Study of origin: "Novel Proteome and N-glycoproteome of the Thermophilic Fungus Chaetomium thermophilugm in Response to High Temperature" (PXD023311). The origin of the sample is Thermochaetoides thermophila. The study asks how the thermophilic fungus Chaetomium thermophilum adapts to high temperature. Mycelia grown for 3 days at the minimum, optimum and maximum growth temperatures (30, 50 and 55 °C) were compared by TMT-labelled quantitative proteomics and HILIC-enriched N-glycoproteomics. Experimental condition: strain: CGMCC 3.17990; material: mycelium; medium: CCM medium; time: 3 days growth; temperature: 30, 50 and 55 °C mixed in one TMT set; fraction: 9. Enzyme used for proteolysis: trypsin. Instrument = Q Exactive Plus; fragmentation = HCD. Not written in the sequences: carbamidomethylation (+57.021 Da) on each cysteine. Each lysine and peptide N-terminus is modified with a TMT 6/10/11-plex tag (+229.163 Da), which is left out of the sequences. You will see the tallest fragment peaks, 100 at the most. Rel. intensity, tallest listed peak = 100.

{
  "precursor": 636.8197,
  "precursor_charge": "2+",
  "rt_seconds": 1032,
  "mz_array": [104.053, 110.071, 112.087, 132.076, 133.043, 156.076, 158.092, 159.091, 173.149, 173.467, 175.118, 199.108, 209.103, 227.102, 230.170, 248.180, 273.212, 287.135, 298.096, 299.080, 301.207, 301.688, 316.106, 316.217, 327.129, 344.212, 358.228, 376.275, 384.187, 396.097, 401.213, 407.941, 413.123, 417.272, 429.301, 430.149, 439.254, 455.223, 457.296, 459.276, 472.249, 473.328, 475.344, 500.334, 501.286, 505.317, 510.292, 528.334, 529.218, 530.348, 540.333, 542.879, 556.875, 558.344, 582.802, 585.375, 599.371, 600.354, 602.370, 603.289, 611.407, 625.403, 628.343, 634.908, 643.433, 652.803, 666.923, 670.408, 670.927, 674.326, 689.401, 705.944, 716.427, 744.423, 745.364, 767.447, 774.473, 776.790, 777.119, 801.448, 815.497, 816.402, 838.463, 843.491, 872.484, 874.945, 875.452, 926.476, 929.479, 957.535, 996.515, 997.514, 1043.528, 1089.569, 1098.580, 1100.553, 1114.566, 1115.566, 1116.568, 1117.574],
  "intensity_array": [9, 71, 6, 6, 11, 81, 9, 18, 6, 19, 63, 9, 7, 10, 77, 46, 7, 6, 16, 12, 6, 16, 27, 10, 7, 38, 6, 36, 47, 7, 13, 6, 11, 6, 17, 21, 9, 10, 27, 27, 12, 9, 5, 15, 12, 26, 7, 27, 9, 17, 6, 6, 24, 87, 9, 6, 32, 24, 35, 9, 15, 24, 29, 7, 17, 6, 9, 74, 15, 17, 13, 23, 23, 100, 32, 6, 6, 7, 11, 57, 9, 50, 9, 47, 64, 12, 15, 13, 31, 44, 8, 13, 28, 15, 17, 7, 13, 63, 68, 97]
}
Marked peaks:
156.08	y1
316.11	y2
430.15	y3
529.22	y4
301.21	b1
358.23	b2
459.28	b3
558.34	b4
744.42	b5
843.49	b6
957.54	b7
1117.57	b8
298.10	y2-H2O
413.12	y3-NH3
540.33	b4-H2O
273.21	a1
530.35	a4
716.43	a5
815.50	a6
1089.57	a8
110.07	imm(H)
133.04	imm(C(cam))
159.09	imm(W)
230.17	intact tag
Matches:
1. AGTVWVNCH: very high, 99%
Calculated mass: 1271.6284 Da
Error: -2.8 ppm
Explained intensity: 36%
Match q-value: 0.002
From protein: aldehyde dehydrogenase (NAD(+)) (CTHT_0006570, G0RYG1)
Residues: 538-546
Organism: Chaetomium thermophilum
Precursor neutral mass: 1271.625 Da
Specificity: one end was not made by the enzyme